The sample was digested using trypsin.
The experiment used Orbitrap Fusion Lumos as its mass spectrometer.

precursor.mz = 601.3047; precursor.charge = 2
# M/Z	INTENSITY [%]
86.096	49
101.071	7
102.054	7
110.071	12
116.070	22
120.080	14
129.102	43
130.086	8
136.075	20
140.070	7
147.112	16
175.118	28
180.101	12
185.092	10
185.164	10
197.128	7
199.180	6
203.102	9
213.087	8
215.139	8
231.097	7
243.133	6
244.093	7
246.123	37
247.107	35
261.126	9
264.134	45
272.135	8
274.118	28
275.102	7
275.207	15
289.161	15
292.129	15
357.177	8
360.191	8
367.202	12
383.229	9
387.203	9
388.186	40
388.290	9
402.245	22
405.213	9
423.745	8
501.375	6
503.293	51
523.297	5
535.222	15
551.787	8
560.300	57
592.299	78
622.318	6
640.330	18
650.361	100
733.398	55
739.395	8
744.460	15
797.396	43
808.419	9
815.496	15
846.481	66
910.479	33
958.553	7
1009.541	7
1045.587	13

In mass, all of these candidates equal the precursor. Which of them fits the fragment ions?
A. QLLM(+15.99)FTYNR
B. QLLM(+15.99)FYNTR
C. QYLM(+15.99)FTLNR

Candidate C: QYLM(+15.99)FTLNR.

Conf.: confident, 99%
Marked peaks: immonium L/I 86.096, a_1 101.071, immonium F 120.080, immonium Y 136.075, y_1 175.118, TL-H2O internal 197.128, TL internal 215.139, LM(+15.99) internal 261.126, a_2 264.134, y_2-NH3 272.135, b_2-H2O 274.118, b_2-NH3 275.102, y_2 289.161, b_2 292.129, b_3-H2O 387.203, b_3-NH3 388.186, y_3 402.245, b_3 405.213, y_4 503.293, b_4-NH3 535.222, precursor-H2O++ 592.299, y_5 650.361, y_6-CH4SO 733.398, y_6 797.396, y_7-CH4SO 846.481, y_7 910.479, y_8-CH4SO 1009.541